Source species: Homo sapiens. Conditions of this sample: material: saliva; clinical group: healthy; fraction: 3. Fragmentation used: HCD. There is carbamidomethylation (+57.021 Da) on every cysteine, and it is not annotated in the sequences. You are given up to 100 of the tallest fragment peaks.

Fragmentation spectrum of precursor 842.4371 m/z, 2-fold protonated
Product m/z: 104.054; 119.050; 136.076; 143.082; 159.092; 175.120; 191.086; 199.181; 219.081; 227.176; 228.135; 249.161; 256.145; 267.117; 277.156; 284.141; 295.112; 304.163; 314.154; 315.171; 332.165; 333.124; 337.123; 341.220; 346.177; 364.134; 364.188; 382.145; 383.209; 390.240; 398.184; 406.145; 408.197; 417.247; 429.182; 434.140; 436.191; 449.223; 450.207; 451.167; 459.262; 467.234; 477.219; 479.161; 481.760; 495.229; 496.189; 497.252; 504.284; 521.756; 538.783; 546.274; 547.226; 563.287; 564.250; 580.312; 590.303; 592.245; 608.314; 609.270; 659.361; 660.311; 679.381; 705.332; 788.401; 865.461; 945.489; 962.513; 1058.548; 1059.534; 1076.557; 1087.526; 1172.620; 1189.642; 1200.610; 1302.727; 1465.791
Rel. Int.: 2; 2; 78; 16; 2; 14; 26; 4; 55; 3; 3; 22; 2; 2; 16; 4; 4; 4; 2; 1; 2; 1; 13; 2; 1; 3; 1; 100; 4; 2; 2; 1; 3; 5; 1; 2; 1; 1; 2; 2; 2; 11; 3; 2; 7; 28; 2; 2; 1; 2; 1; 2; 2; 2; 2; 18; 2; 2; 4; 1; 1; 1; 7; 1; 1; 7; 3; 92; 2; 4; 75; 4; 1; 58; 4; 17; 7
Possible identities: {"SMYIINPWVYLER": 0.99}
Mass error: +6.3 ppm; Matched intensity: 91%; Cleavages seen: 11 of 12; From protein: Protein LEG1 homolog (LEG1, Q6P5S2); Location: 48-60; Measured neutral mass: 1682.860 Da
Interpreted peaks: 104.05 -> imm. M | 136.08 -> imm. Y | 159.09 -> imm. W | 175.12 -> y1 | 191.09 -> a2 | 199.18 -> internal II-CO | 219.08 -> b2 | 227.18 -> internal II | 228.14 -> internal IN | 249.16 -> internal YI-CO | 256.15 -> internal PW-CO | 267.12 -> internal MY-CO | 277.16 -> internal YI | 284.14 -> internal PW | 295.11 -> internal MY | 304.16 -> y2 | 341.22 -> internal IIN | 364.13 -> b3-H2O | 382.15 -> b3 | 383.21 -> internal PWV | 390.24 -> internal YII | 398.18 -> internal NPW | 408.20 -> internal MYI | 417.25 -> y3 | 449.22 -> internal WVY | 467.23 -> a4 | 477.22 -> b4-H2O | 481.76 -> y7^2 | 495.23 -> b4 | 497.25 -> internal NPWV | 504.28 -> internal YIIN | 538.78 -> y8^2 | 546.27 -> internal PWVY | 563.29 -> y4-NH3 | 580.31 -> y4 | 590.30 -> b5-H2O | 608.31 -> b5 | 659.36 -> internal PWVYL | 679.38 -> y5 | 705.33 -> b6-NH3 | 788.40 -> internal PWVYLE | 865.46 -> y6 | 945.49 -> y7-NH3 | 962.51 -> y7 | 1058.55 -> y8-H2O | 1059.53 -> y8-NH3 | 1076.56 -> y8 | 1087.53 -> b9-NH3 | 1172.62 -> y9-NH3 | 1189.64 -> y9 | 1302.73 -> y10 | 1465.79 -> y11